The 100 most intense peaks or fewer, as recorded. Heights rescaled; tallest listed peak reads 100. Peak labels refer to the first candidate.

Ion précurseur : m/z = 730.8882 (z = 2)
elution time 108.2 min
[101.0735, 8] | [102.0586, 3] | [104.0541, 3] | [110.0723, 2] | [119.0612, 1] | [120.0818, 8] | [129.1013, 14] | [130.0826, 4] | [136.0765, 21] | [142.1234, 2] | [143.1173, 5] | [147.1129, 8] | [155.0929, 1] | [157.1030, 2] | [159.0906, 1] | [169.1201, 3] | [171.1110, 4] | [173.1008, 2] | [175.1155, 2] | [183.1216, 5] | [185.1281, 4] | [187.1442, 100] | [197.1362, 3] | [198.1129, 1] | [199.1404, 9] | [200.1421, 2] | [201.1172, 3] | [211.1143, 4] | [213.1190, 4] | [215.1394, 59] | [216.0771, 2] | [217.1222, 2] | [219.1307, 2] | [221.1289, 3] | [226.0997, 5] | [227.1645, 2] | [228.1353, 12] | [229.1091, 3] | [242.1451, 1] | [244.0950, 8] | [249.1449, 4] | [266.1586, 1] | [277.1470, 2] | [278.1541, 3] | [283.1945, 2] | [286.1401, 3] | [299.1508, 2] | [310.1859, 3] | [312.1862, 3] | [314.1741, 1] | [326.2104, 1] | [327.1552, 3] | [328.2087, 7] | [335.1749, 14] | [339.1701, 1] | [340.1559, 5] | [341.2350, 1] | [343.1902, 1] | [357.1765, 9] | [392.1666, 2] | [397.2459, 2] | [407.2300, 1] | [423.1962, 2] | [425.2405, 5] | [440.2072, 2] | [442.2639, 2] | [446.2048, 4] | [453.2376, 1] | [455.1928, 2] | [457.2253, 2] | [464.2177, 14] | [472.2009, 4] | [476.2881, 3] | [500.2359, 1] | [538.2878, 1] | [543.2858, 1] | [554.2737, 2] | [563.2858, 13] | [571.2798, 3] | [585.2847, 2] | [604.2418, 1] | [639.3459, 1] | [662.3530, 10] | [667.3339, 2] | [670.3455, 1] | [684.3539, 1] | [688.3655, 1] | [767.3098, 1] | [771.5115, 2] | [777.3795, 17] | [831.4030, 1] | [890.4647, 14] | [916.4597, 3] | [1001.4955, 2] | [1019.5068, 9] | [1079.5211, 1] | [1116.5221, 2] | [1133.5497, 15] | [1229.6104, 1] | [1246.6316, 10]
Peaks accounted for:
m/z 104.0541: immonium M
m/z 129.1013: y1-H2O
m/z 147.1129: y1
m/z 187.1442: a2
m/z 215.1394: b2
m/z 228.1353: internal LN
m/z 244.0950: internal NE
m/z 278.1541: y2
m/z 286.1401: internal VEG
m/z 335.1749: y3
m/z 357.1765: internal LNE
m/z 425.2405: b4-NH3
m/z 442.2639: b4
m/z 446.2048: y4-H2O
m/z 457.2253: internal ELDV
m/z 464.2177: y4
m/z 472.2009: internal NELD
m/z 563.2858: y5
m/z 662.3530: y6
m/z 777.3795: y7
m/z 890.4647: y8
m/z 1001.4955: y9-H2O
m/z 1019.5068: y9
m/z 1116.5221: y10-NH3
m/z 1133.5497: y10
m/z 1229.6104: y11-NH3
m/z 1246.6316: y11
ID: TLLNELDVVEGMK [99%]
Formula: C63H109N15O22S
Monoisotopic mass: 1459.7592 Da
Precursor error: +1.8 ppm
Intensity explained: 64%
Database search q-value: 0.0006
Measured neutral mass: 1459.762 Da

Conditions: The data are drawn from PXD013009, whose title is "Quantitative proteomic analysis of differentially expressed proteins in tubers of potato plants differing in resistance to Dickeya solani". The sample was prepared from Solanum tuberosum. The peptides result from digestion with trypsin. Measured on Q Exactive.